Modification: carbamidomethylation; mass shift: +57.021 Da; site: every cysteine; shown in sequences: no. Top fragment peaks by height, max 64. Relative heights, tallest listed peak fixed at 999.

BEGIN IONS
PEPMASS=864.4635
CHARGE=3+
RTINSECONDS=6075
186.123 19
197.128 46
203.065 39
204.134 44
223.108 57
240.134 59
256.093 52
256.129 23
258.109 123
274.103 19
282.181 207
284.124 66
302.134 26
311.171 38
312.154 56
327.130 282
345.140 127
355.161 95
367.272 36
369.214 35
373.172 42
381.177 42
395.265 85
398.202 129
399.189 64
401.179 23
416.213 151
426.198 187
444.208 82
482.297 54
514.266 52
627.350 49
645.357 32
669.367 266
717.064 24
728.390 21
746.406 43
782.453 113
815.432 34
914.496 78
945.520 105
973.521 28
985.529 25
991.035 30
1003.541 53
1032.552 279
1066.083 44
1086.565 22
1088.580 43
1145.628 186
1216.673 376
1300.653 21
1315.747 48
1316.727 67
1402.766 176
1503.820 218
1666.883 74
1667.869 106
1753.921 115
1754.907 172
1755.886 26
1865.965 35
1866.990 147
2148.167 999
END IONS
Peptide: AAN[+0.9840]SVPAILSYTSVALSYLPRPDGK
Confidence in the match: very likely, 95%
Molecular formula: C117H187N29O37
Precursor error: +1.7 ppm
Explained intensity: 78%
Bond coverage: 17 of 24
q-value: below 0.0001
Protein's organism: Sordaria macrospora
Measured neutral mass: 2590.369 Da
Identified fragments:
y2-H2O: 186.12
internal-VP: 197.13
internal-N[+0.9840]S: 203.07
y2: 204.13
internal-AN[+0.9840]S-H2O: 256.09
b3: 258.11
internal-AN[+0.9840]S: 274.10
internal-PAI: 282.18
y3-NH3: 302.13
b4-H2O: 327.13
b4: 345.14
internal-AN[+0.9840]SV: 373.17
internal-PAIL: 395.27
y4-H2O: 398.20
y4-NH3: 399.19
y4: 416.21
b5-H2O: 426.20
b5: 444.21
internal-PAILS: 482.30
internal-PAILSY: 645.36
y6: 669.37
y7: 782.45
y8: 945.52
y9: 1032.55
y20-NH3 2+: 1066.08
b11: 1088.58
y10: 1145.63
y11: 1216.67
y12: 1315.75
y13: 1402.77
y14: 1503.82
y15: 1666.88
y16: 1753.92
y17: 1866.99
y20: 2148.17

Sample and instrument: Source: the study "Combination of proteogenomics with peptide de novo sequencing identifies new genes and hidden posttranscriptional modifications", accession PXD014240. The sample under study is from Sordaria macrospora. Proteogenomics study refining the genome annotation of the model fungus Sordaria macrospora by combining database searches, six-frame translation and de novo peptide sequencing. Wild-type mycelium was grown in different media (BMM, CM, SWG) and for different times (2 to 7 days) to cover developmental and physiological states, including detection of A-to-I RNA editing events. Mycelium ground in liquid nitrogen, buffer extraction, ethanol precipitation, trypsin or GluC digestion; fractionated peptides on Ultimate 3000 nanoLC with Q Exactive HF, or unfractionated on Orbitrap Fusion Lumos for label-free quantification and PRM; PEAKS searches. The sample: strain: R19027 (wild type); genotype: wild type; genome: PRJNA391581; material: mycelium; time: 7 days; medium: BMM liquid medium; method: trypsin digestion, pH 8. Proteins were digested with trypsin.